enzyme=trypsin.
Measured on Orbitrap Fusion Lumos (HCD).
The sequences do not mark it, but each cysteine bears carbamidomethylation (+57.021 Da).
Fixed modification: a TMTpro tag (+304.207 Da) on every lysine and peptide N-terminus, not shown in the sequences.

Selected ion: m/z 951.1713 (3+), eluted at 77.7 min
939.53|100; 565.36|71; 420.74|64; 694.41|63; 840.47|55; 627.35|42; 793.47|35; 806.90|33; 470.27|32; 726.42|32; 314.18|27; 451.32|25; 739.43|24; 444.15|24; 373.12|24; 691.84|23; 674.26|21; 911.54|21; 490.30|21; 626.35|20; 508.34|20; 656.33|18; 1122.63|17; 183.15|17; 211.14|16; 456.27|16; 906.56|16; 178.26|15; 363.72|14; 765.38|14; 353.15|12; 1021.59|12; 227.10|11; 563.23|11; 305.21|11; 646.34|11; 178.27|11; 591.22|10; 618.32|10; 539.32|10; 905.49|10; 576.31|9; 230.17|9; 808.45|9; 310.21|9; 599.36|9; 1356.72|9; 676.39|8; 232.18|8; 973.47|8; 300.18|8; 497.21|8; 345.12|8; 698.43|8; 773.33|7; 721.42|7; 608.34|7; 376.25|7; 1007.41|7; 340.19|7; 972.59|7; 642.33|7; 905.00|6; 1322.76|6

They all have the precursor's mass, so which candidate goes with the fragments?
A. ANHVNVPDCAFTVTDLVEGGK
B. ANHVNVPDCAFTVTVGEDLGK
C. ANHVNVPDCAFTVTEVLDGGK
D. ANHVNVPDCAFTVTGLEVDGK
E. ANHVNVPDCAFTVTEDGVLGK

Choice A (ANHVNVPDCAFTVTDLVEGGK). Series b and y, matched ions: 24 for A, 19 for B, 21 for C, 19 for D and 19 for E.

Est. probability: 99%
Fragment assignments:
939.53,b6
565.36,y3
420.74,b5^2+
694.41,y4
840.47,b5
627.35,b3
793.47,y5
806.90,b12-H2O^2+
470.27,b6^2+
726.42,b4
314.18,b3^2+
451.32,y1
444.15,internal-PDCA
373.12,internal-PDC
691.84,b10^2+
911.54,a6
490.30,b2
508.34,y2
656.33,b9^2+
1122.63,y8
906.56,y6
363.72,b4^2+
765.38,b11^2+
1021.59,y7
305.21,cleaved tag
591.22,internal-PDCAF
576.31,b8^2+
599.36,a3
676.39,y4-H2O
973.47,b15^2+
698.43,a4
376.25,b1
1322.76,y10